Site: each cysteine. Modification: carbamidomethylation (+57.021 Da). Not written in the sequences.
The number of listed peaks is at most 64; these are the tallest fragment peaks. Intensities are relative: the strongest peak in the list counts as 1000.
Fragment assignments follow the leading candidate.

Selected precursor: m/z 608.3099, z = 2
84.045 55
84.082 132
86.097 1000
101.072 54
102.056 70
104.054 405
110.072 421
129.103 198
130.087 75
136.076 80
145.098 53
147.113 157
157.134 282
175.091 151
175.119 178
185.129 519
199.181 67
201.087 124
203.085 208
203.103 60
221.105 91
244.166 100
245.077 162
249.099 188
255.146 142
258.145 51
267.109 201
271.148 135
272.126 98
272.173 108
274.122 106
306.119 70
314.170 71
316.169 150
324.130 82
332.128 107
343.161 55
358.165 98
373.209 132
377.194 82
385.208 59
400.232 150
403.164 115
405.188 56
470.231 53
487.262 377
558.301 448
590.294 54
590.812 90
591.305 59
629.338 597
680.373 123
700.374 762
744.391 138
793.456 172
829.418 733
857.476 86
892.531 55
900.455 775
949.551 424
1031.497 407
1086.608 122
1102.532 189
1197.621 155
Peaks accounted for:
ion	m/z
y1+ +R	175.119
y2+ +P	272.173
y4+ +GA	400.232
y5+ +S	487.262
y6+ +A	558.301
y7+ +A	629.338
y8+ +A	700.374
y9+ +E	829.418
y10+ +A	900.455
y11+ +M	1031.497
y12+ +A	1102.532
b2+ +IA	185.129
b3+ +M	316.169
y2-NH3+	255.146
a2+	157.134
int. AM-CO	175.091
int. AE	201.087
int. AM	203.085
int. AEA	272.126
int. AMA	274.122
int. MAE	332.128
int. AEAA	343.161
int. AMAE	403.164
imm E-H2O	84.045
imm L/I	86.097
imm E	102.056
imm M	104.054
Candidates, best first: {"IAMAEAAASGAPR": "high"}
PTMs: none | Chemical formula: C50H86N16O17S | Monoisotopic mass: 1214.6078 Da | Precursor error: -2.1 ppm | Cleavages seen: 11 of 12 | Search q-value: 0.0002 | Protein match: Hydrolase YxeP (yxeP3, A0ABY3Z4G2) | Position in protein: 285-297 | Protein's organism: Streptomyces rimosus | Neutral mass: 1214.605 Da | Order not fixed by the main ion series: G10-A11

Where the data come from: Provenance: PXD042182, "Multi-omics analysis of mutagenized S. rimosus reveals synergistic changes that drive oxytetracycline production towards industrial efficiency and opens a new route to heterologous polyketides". This sample is of Streptomyces rimosus subsp. rimosus origin. Conditions of this sample: material: cells. Proteins were proteolysed with trypsin. The mass spectrometer was Q Exactive HF. These are deconvoluted peaks, so an ion of higher charge, the precursor included, can appear at its 1+ m/z.